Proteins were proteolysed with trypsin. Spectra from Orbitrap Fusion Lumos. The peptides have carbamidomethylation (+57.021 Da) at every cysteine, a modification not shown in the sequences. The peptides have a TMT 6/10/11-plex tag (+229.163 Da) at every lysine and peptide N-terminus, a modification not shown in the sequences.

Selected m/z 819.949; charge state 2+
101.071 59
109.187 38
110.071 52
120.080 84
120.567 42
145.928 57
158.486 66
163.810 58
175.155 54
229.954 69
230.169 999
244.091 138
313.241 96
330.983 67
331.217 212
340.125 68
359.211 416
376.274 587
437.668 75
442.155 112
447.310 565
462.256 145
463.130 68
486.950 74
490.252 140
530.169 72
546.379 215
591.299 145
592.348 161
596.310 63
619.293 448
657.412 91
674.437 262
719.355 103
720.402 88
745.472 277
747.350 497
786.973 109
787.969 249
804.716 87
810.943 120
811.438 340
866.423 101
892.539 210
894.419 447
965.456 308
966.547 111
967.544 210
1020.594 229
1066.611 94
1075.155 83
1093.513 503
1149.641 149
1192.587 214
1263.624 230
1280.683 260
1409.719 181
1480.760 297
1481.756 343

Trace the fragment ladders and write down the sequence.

Precursor m/z 819.949, charge 2+, neutral mass 1637.883 Da.

In the y series, reading runs from the C-terminus and begins at water plus a proton (19.018):
y1 376.274: +357.256 = K(+229.16)
y2 447.310: +71.036 = A
y3 546.379: +99.069 = V
y4 674.437: +128.058 = Q
y5 745.472: +71.035 = A
y6 892.539: +147.067 = F
y7 1020.594: +128.055 = Q
y8 1149.641: +129.047 = E
y9 1280.683: +131.042 = M
Beyond the last y ion, up to the whole peptide (MH+): 358.21 = E with the terminal +229.16

b ladder, read from the N-terminal end, beginning with a proton (1.007):
b1 359.211: +358.204 = E with the terminal +229.16
b2 490.252: +131.041 = M
b3 619.293: +129.041 = E
b4 747.350: +128.057 = Q
b5 894.419: +147.069 = F
b6 965.456: +71.037 = A
b7 1093.513: +128.057 = Q
b8 1192.587: +99.074 = V
b9 1263.624: +71.037 = A
The last b ion falls 357.26 short of MH+ minus water, which corresponds to K(+229.16)

Spectrum assigned to EMEQFAQVAK (calc. 1637.885 Da).

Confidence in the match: high, 99%
Labelled peaks: Q immonium at 101.071, F immonium at 120.080, whole tag at 230.169, a1 at 331.217, b1 at 359.211, y1 at 376.274, y2 at 447.310, a2 at 462.256, b2 at 490.252, y3 at 546.379, a3 at 591.299, b3 at 619.293, y4-NH3 at 657.412, y4 at 674.437, a4 at 719.355, y5 at 745.472, b4 at 747.350, parent-H2O^2 at 810.943, parent-NH3^2 at 811.438, a5 at 866.423, y6 at 892.539, b5 at 894.419, b6 at 965.456, y7 at 1020.594, b7 at 1093.513, y8 at 1149.641, b8 at 1192.587, b9 at 1263.624, y9 at 1280.683